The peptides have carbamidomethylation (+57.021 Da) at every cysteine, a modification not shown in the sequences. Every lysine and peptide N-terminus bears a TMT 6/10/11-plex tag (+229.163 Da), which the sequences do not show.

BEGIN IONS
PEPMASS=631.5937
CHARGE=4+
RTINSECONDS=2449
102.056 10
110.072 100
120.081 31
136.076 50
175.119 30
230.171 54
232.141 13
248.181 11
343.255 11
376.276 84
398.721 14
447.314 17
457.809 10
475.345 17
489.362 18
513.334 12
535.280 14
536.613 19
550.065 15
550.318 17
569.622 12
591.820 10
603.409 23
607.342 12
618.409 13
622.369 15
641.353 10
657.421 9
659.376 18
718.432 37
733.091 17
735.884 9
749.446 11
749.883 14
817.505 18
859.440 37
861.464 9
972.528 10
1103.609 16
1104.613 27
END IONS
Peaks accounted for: 110.072 -> H immonium, 230.171 -> tag ion, 343.255 -> b1+, 376.276 -> y1+, 398.721 -> b5++, 447.314 -> y2+, 535.280 -> b7++, 569.622 -> b13+++, 591.820 -> b8++, 603.409 -> y4+, 641.353 -> b9++, 659.376 -> b4+, 718.432 -> y5+, 749.883 -> b11++, 817.505 -> y6+
Sequence: INMAHLCIVGCHAVN[Deamidated]GVAK (very strong)
Modifications: deamidation on N15; Formula: C103[13C]8H185N29[15N]2O29S3; Theoretical neutral mass: 2522.3326 Da; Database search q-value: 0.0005; From protein: Glycogen phosphorylase, liver form (Pygl, P09811); Residues: 440-458; Species: Rattus norvegicus; Precursor neutral mass: 2522.346 Da

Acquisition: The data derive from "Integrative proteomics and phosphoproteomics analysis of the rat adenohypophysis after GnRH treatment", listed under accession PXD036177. Organism of origin: Rattus norvegicus. Sample conditions: material: adenohypophysis; multiplexed conditions: negative control and GnRH (gonadorelin) treated. Proteins were cut into peptides with trypsin. Spectra from Q Exactive HF, fragmentation method HCD.